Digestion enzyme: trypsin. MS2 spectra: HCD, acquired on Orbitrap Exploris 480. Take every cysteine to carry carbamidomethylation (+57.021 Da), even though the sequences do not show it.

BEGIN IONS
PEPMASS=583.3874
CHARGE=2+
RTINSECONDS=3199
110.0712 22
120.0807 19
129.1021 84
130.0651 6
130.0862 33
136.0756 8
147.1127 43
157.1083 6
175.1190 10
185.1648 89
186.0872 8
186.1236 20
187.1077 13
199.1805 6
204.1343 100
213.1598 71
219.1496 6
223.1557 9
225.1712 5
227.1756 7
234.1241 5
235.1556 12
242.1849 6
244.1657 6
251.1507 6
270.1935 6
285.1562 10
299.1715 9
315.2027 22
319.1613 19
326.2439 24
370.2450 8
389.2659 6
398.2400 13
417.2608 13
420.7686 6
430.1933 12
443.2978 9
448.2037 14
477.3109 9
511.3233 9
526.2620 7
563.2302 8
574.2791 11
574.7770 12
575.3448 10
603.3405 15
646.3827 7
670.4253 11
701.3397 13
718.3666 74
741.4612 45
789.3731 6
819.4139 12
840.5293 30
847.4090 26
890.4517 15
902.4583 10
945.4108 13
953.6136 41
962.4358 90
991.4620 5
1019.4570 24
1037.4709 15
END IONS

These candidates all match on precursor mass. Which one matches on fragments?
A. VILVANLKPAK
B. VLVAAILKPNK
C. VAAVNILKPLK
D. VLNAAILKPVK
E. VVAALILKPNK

Selected: A, VILVANLKPAK. Looking at matched b and y ions, we get 11 for A, 4 for B, 1 for C, 5 for D and 1 for E.

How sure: 99%
Fragment annotation:
129.1021,y1-H2O
130.0862,y1-NH3
147.1127,y1
185.1648,a2
213.1598,b2
285.1562,int. VAN
299.1715,int. ANL
315.2027,y3
326.2439,b3
398.2400,int. LVAN
420.7686,y8(2+)
443.2978,y4
477.3109,y9(2+)
670.4253,y6
741.4612,y7
840.5293,y8
953.6136,y9
Likely co-fragmented peptide: RLFWDEDGK (2+, m/z 583.29): y2 204.1343, b2 270.1935, y3 319.1613, b3 417.2608, y4 448.2037, y5 563.2302, b4 603.3405, b5 718.3666, b6 847.4090, b7 962.4358, b8 1019.4570